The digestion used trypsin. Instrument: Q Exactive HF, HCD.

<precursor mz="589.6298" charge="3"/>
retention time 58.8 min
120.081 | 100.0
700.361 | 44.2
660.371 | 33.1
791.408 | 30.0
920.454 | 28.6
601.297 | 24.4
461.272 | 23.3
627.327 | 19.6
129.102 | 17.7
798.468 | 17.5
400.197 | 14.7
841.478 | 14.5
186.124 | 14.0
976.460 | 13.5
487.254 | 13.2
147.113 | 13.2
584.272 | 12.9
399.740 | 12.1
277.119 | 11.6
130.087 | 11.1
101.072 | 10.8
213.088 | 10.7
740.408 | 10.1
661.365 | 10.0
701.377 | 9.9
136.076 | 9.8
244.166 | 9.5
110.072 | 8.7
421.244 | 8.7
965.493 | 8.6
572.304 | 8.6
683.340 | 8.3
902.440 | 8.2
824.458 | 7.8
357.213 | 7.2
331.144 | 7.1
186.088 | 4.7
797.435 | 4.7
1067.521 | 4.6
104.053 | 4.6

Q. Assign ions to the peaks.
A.
y1+ +K: 147.113
y4+ +SQV: 461.272
y6+ +AQ: 660.371
y7+ +M: 791.408
y8+ +E: 920.454
y9+ +F: 1067.521
b5+: 487.254
b6+ +N: 601.297
b7+ +V: 700.361
y1-H2O+: 129.102
y1-NH3+: 130.087
y3-NH3+: 357.213
y5-NH3+: 572.304
y8-H2O+: 902.440
b6-NH3+: 584.272
b7-NH3+: 683.340
int. GK: 186.124
int. FE: 277.119
int. MAQ: 331.144
immonium Q: 101.072
immonium M: 104.053
immonium F: 120.081

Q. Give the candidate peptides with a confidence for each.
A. SGKDVNVFEMAQSQVK (prob. 99%)

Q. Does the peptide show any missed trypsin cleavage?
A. 1, located after K3.

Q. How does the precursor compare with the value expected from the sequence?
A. +0.4 ppm, based on a calculated m/z of 589.6296.

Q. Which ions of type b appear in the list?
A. b5, b6 and b7.